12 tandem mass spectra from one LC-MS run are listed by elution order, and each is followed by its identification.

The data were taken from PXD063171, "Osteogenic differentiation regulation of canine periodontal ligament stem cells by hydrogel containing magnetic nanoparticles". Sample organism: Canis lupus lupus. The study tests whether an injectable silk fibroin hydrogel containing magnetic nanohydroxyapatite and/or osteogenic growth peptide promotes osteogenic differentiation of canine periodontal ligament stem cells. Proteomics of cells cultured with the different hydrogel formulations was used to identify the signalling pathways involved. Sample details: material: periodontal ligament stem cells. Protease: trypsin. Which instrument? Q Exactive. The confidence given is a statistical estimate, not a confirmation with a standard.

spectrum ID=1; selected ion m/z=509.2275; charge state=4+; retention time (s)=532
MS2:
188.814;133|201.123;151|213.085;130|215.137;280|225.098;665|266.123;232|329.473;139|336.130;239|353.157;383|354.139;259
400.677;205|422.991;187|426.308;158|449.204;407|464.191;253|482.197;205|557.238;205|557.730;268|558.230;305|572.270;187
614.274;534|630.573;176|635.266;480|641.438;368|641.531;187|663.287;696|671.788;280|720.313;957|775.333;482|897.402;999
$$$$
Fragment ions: y6 (663.29) | y7++ +H (400.68) | y8 +P (897.40) | y8++ (449.20) | y10++ +GC[+57.0215] (557.73) | y11++ +L (614.27) | y12++ +D (671.79) | y13++ +P (720.31) | y14-H2O++ (775.33) | a2 (215.14) | int. PD (213.09) | int. SH (225.10) | int. ESH-H2O (336.13) | int. SHQ (353.16) | int. ESH (354.14) | y10++ 13C (558.23)
Top candidate: LESHQPDLGC[+57.0215]PHSC[+57.0215]SPGR, probability 0.90
Protein: Ankyrin repeat and LEM domain-containing protein 2 (ANKLE2, A0A8C0SXR9) | Species: Canis lupus | Stretches of unproven order: L1-Q5, G9-C10, S13-R18

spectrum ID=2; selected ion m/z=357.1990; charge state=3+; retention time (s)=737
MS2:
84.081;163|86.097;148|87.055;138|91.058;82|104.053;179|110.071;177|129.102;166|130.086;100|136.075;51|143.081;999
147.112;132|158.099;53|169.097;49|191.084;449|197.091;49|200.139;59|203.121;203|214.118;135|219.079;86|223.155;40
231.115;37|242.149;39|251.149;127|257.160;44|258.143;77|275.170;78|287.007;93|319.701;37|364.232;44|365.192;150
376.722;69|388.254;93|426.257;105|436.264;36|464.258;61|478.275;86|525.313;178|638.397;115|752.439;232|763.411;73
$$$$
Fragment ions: y1 +K (147.11) | y2 +Q (275.17) | y3 +I (388.25) | y4 +H (525.31) | y5 +L (638.40) | y5++ (319.70) | y6 +N (752.44) | y6++ (376.72) | y7++ +V (426.26) | b2 +SM (219.08) | y1-H2O (129.10) | y1-NH3 (130.09) | y2-H2O (257.16) | y2-NH3 (258.14) | a2 (191.08) | int. MV-CO (203.12) | int. VN (214.12) | int. LH-CO (223.16) | int. MV (231.12) | int. IQ (242.15) | int. LH (251.15) | int. LHI (364.23) | int. NLH (365.19) | int. VNLH (464.26) | int. NLHI (478.28) | imm K-NH3 (84.08) | imm L/I (86.10) | imm N (87.06) | imm M (104.05) | imm H (110.07)
Top candidate: SMVNLHIQK, probability 0.99
Stretches of unproven order: S1-M2

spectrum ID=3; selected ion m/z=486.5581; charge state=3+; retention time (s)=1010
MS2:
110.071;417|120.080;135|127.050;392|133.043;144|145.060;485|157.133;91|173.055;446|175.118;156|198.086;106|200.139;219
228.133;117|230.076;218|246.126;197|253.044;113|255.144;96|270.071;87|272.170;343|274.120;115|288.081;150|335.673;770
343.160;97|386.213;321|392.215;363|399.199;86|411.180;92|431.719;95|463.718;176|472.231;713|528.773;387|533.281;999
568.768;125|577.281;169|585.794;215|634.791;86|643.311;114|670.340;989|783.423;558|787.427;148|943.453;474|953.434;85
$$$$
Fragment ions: y1 +R (175.12) | y2 +P (272.17) | y3 +N (386.21) | y4 +F (533.28) | y5 +H (670.34) | y5++ (335.67) | y6 +L (783.42) | y6++ (392.22) | y7 +C[+57.0215] (943.45) | y7++ (472.23) | y8++ +L (528.77) | y9++ +N (585.79) | y10++ +D (643.31) | b2 +DG (173.06) | b3 +D (288.08) | y2-NH3 (255.14) | y7-NH3++ (463.72) | y9-NH3++ (577.28) | y10-NH3++ (634.79) | b3-H2O (270.07) | a2 (145.06) | int. NL-CO (200.14) | int. NL (228.13) | int. DN (230.08) | int. LC[+57.0215]-CO (246.13) | int. LC[+57.0215] (274.12) | int. DNL (343.16) | int. C[+57.0215]LH (411.18) | imm H (110.07) | imm F (120.08) | imm C(cam) (133.04)
Top candidate: DGDNLC[+57.0215]LHFNPR, probability 0.99
Stretches of unproven order: D1-G2

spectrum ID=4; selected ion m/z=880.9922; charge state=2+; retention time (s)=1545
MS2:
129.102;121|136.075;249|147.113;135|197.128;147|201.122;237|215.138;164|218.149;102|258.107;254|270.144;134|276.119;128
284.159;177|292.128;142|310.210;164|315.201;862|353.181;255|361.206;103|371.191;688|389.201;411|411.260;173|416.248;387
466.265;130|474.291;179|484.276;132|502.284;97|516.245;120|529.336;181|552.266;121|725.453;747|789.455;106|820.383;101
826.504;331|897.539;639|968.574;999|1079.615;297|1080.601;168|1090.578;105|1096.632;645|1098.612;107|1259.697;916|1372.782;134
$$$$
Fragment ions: y1 +K (147.11) | y2 +A (218.15) | y3 +P (315.20) | y4 +T (416.25) | y5 +L (529.34) | y7 +PV (725.45) | y8 +T (826.50) | y9 +A (897.54) | y10 +A (968.57) | y11 +Q (1096.63) | y12 +Y (1259.70) | y13 +L (1372.78) | b2 +IS (201.12) | b4 +ST (389.20) | b5 +L (502.28) | y1-H2O (129.10) | y11-NH3 (1079.62) | b3-H2O (270.14) | b4-H2O (371.19) | b5-H2O (484.28) | a4 (361.21) | a5 (474.29) | int. PV (197.13) | int. TL (215.14) | int. SST-H2O (258.11) | int. SST (276.12) | int. YQ (292.13) | int. PVL (310.21) | int. TPVL (411.26) | imm Y (136.08)
Top candidate: ISSTLYQAATPVLTPAK, probability 0.99
Protein: Dolichyl-diphosphooligosaccharide--protein glycosyltransferase subunit KCP2 (KRTCAP2, P86229) | Species: Canis lupus | Stretches of unproven order: I1-S2, S3-T4, P11-V12

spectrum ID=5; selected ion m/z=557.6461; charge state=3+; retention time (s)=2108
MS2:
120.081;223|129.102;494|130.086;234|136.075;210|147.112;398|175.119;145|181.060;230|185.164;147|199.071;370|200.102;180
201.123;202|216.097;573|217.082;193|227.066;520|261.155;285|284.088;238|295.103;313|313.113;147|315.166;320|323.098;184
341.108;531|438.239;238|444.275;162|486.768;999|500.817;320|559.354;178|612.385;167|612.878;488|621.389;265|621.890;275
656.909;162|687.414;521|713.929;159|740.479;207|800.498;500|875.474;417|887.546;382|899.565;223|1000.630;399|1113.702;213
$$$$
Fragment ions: y1 +K (147.11) | y2 +N (261.16) | y6 (740.48) | y7 +F (887.55) | y7++ (444.28) | y8 +L (1000.63) | y8++ (500.82) | y9 +L (1113.70) | y10++ +Q (621.39) | y11++ +A (656.91) | y13++ +GG (713.93) | y1-H2O (129.10) | y1-NH3 (130.09) | y10-NH3++ (612.88) | b2-H2O (227.07) | b3-H2O (284.09) | b4-H2O (341.11) | a2 (217.08) | int. AQ (200.10) | imm F (120.08) | y10++ 13C (621.89)
Top candidate: EDGGAQLLFRPLLNK, probability 0.99
Stretches of unproven order: E1-D2, R10-L13
Probably mixed in: TNVIQSLLAR, 2+, precursor 557.83. Ions: y1 (175.12) | b2 (216.10) | b3 (315.17) | y5 (559.35) | y6 (687.41) | y7 (800.50) | y8 (899.57)

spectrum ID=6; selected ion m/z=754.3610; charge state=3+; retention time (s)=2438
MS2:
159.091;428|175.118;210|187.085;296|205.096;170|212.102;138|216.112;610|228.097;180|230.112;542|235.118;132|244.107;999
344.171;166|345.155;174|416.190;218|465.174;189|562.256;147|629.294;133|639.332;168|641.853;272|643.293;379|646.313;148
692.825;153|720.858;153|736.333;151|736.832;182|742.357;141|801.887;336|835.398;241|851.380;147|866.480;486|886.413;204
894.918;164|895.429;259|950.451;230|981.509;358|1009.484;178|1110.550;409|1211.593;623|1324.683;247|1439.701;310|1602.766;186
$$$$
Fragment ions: y8 (866.48) | y9 +D (981.51) | y10 +E (1110.55) | y11 +T (1211.59) | y12 +L (1324.68) | y13 +D (1439.70) | y14 +Y (1602.77) | y14++ (801.89) | y15++ +W (894.92) | y17++ +TQ (1009.48) | b2 +GW (244.11) | b3 +T (345.16) | y15-NH3++ (886.41) | y16-NH3++ (950.45) | a2 (216.11) | int. TQ-H2O (212.10) | int. TQ (230.11) | int. PH (235.12) | int. WTQ (416.19) | int. WYD (465.17) | imm W (159.09)
Top candidate: GWTQWYDLTEDGTRPHVVT, probability 0.99
Stretches of unproven order: G1-W2, G12-T19

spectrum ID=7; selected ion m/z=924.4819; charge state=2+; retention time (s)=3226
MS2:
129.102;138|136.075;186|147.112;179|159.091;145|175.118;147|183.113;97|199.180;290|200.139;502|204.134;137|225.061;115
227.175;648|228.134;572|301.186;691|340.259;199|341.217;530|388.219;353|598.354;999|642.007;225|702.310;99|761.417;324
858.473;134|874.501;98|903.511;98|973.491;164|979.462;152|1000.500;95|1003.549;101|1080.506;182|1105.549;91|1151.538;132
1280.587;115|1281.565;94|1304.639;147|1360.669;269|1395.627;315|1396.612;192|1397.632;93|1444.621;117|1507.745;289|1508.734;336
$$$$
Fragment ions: y1 +K (147.11) | y2 +G (204.13) | y3 +P (301.19) | y4 +S (388.22) | y6 +PL (598.35) | y7 +Y (761.42) | y8 +L (874.50) | y9 +E (1003.55) | y13 (1360.67) | y14 +F (1507.75) | b2 +NL (228.13) | b3 +L (341.22) | y1-H2O (129.10) | a2 (200.14) | int. LL-CO (199.18) | int. LL (227.18) | imm Y (136.08)
Top candidate: NLLFGGENELYPLSPGK, probability 0.99
Stretches of unproven order: N1-L2, G5-N8, P12-L13

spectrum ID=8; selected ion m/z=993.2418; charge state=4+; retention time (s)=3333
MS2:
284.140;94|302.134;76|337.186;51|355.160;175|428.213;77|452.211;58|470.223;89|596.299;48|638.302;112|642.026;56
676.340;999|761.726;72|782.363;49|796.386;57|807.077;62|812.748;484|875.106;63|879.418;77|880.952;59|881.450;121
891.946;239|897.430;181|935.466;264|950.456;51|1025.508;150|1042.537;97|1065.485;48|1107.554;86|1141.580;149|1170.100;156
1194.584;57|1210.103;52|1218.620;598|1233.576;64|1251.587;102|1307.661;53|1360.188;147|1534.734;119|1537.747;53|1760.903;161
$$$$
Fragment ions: y6 (676.34) | y16++ (891.95) | y17++ +S (935.47) | y19++ +TL (1042.54) | y21++ +PT (1141.58) | y22++ +G (1170.10) | y23++ +P (1218.62) | y23+++ (812.75) | y25++ +PW (1360.19) | b3 +TEA (302.13) | b5 +PA (470.22) | b9 (796.39) | b10 +T (897.43) | b13 +PQE (1251.59) | b15 +PW (1534.73) | y23-NH3++ (1210.10) | b5-H2O (452.21) | b10-H2O (879.42) | b13-H2O (1233.58) | int. PW (284.14) | int. APAP (337.19) | int. PQE (355.16) | int. PASAT (428.21)
Top candidate: TEAPAPASATPQEPWPGPTTLSPTSRPPWAVDPGFAER, probability 0.90
Stretches of unproven order: T1-A3, P4-A5, P6-A9, P11-E13, P14-W15, P18-T19, T20-L21, P23-D32, P33-R38

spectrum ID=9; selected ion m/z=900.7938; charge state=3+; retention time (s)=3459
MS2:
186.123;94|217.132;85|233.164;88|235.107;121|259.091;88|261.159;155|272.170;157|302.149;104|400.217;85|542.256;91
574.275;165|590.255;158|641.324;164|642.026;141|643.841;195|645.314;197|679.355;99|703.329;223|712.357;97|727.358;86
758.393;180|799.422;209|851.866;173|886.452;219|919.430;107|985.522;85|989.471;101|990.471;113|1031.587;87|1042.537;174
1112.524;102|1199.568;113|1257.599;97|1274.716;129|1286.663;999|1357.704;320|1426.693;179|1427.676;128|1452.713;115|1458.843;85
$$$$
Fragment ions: y2 +PR (272.17) | y5 +C[+57.0215]AA (574.28) | y6 +A (645.31) | y7 +L (758.39) | y8 +Q (886.45) | y9 +V (985.52) | y10 +G (1042.54) | y12 +PF (1286.66) | y12++ (643.84) | y13 +A (1357.70) | y13++ (679.36) | b6 (590.26) | int. PFG (302.15)
Top candidate: GADFQALPAGSSAAVAPFGVQLAC[+57.0215]AAPR, probability 0.90
Protein: Thrombomodulin (THBD, Q5W7P8) | Species: Canis lupus | Stretches of unproven order: G1-A6, L7-V15, P17-F18, C24-A26, P27-R28

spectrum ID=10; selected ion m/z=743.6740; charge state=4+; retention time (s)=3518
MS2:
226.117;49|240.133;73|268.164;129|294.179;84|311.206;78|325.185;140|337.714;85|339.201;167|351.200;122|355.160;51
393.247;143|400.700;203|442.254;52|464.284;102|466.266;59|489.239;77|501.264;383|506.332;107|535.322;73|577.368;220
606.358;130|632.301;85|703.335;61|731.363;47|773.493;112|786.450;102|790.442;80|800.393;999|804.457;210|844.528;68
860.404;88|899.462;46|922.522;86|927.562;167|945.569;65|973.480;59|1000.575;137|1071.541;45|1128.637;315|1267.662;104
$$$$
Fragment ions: y4 (501.26) | y5 +M (632.30) | y6 +A (703.34) | y7 +P (800.39) | y7++ (400.70) | y8 +V (899.46) | y10 +AT (1071.54) | y12 +PV (1267.66) | y18++ (922.52) | b3 +APA (240.13) | b4 +V (339.20) | b6 +PV (535.32) | b7 +A (606.36) | b9 +PT (804.46) | b11 +PV (1000.58) | b12 +Q (1128.64) | b9-H2O (786.45) | a4 (311.21) | int. QP (226.12) | int. PAV (268.16) | int. PPV (294.18) | int. PVQ (325.19) | int. PQE (355.16) | int. PPVV (393.25) | int. PAVPV (464.28) | int. PVAPT (466.27) | int. PPVVI (506.33) | int. PPVVIA (577.37)
Top candidate: APAVPVAPTPVQPPVVIAPVATVPAMPQEK, probability 0.90
Protein: Ribosome-binding protein 1 (RRBP1, Q28298) | Species: Canis lupus | Stretches of unproven order: A1-A3, P5-V6, P8-T9, P10-V11, P13-A18, P19-V20, A21-T22, P27-K30

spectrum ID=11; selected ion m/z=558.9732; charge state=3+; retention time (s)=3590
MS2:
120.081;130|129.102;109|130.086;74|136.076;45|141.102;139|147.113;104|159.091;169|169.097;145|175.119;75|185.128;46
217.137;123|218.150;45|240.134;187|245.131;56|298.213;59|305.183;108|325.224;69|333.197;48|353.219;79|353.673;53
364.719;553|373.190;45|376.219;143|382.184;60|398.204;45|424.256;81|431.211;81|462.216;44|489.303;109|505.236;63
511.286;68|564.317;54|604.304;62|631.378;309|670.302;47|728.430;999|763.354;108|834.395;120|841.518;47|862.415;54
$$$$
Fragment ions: y1 +K (147.11) | y2 +A (218.15) | y3 +S (305.18) | y4 +A (376.22) | y5 +I (489.30) | y7 +AA (631.38) | y8 +P (728.43) | y8++ (364.72) | y9 +I (841.52) | b2 +ML (245.13) | b3 +W (431.21) | b6 +FQG (763.35) | b7 +A (834.40) | y1-H2O (129.10) | y1-NH3 (130.09) | a2 (217.14) | int. PA-CO (141.10) | int. PA (169.10) | int. AI (185.13) | int. PAA (240.13) | int. AIPA (353.22) | int. PAAIA (424.26) | int. WFQ (462.22) | int. PAAIAS (511.29) | imm F (120.08) | imm W (159.09)
Top candidate: MLWFQGAIPAAIASAK, probability 0.99
Protein: UBX domain-containing protein 4 (UBXN4, A0A8C0SKX6) | Species: Canis lupus | Stretches of unproven order: M1-L2, F4-G6

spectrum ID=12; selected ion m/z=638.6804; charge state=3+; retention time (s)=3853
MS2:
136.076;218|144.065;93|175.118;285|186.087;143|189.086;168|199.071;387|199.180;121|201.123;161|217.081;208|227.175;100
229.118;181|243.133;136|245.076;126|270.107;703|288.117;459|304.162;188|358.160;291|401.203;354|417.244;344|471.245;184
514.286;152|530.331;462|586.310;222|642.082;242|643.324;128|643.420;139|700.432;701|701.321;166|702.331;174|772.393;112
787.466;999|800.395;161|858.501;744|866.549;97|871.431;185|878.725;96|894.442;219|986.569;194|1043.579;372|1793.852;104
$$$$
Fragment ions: y1 +R (175.12) | y2 +E (304.16) | y3 +L (417.24) | y4 +L (530.33) | y5 +L (643.42) | y6 +G (700.43) | y7 +S (787.47) | y8 +A (858.50) | y9 +Q (986.57) | y10 +G (1043.58) | b2 +DT (217.08) | b3 +A (288.12) | b4 +L (401.20) | b5 +L (514.29) | b6 +E (643.32) | b8 +DL (871.43) | b2-H2O (199.07) | b3-H2O (270.11) | a2 (189.09) | int. GQ (186.09) | int. LL-CO (199.18) | int. DL-CO (201.12) | int. LL (227.18) | int. DL (229.12) | int. LE (243.13) | int. ED (245.08) | int. LED (358.16) | int. LLED (471.25)
Top candidate: DTALLEDLGQASGLLLER, probability 0.99
Protein: Methyltransferase-like 26 (METTL26, A0A8P0NKP5) | Species: Canis lupus | Stretches of unproven order: D1-T2, D7-L8